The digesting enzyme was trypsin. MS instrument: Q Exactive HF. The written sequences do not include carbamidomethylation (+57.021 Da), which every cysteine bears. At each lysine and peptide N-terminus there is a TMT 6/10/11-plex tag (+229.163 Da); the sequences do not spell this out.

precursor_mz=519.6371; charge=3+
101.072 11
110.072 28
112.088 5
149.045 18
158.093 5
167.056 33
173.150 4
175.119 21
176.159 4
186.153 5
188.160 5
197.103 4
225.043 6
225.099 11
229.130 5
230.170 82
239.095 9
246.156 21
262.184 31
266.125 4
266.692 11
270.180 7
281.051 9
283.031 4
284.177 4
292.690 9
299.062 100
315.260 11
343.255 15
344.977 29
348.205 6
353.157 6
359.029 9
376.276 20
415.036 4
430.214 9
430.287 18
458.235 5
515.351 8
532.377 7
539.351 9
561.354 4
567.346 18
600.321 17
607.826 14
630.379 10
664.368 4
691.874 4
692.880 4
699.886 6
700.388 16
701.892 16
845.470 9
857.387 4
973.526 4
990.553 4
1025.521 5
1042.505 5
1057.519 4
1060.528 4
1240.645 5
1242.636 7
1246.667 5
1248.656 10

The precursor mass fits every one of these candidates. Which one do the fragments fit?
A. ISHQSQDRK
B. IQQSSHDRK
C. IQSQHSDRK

ISHQSQDRK (A).

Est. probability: 0.99
Fragment assignments: 376.276 y_1; 532.377 y_2; 266.692 y_2++; 990.553 y_6; 607.826 y_8++; 343.255 b_1; 430.287 b_2; 567.346 b_3; 284.177 b_3++; 348.205 b_4++; 1025.521 b_7; 515.351 y_2-NH3; 630.379 y_3-NH3; 845.470 y_5-NH3; 973.526 y_6-NH3; 315.260 a_1; 539.351 a_3; 353.157 internal-SHQ; 101.072 imm Q; 110.072 imm H; 112.088 imm R-NH3; 230.170 cleaved tag